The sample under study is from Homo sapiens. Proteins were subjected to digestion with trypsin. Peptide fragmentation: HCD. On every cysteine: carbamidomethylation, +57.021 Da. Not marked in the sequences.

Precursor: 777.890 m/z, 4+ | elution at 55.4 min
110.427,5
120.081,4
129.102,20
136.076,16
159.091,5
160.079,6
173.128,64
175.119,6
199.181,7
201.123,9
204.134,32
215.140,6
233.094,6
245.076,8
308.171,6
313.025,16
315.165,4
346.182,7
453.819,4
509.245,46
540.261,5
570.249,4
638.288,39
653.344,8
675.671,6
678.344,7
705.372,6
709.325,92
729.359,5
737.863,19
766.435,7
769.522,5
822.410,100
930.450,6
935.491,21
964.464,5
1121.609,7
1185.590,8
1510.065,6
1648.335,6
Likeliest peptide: [+43.0058]-ITDKEAAERLSKTVDEACLLLAEYNGR
Match probability: 90%
Modifications: carbamylation on the N-terminus
Formula: C131H218N38O47S
Share of listed intensity explained: 67%
Protein match: Regulation of nuclear pre-mRNA domain-containing protein 1B (RPRD1B, Q9NQG5)
Residues: 217-243
Order not shown by the fragments: I1-L19, N25-G26
Fragment assignments:
110.427,5 (?)
120.081,4 (?)
129.102,20 (a1)
136.076,16 (immonium Y)
159.091,5 (?)
160.079,6 (?)
173.128,64 (internal LS-CO)
175.119,6 (y1)
199.181,7 (?)
201.123,9 (internal LS)
204.134,32 (?)
215.140,6 (?)
233.094,6 (?)
245.076,8 (internal DE)
308.171,6 (?)
313.025,16 (?)
315.165,4 (?)
346.182,7 (y3)
453.819,4 (?)
509.245,46 (y4)
540.261,5 (?)
570.249,4 (?)
638.288,39 (y5)
653.344,8 (?)
675.671,6 (?)
678.344,7 (?)
705.372,6 (?)
709.325,92 (y6)
729.359,5 (?)
737.863,19 (?)
766.435,7 (?)
769.522,5 (?)
822.410,100 (y7)
930.450,6 (?)
935.491,21 (y8)
964.464,5 (?)
1121.609,7 (?)
1185.590,8 (?)
1510.065,6 (?)
1648.335,6 (?)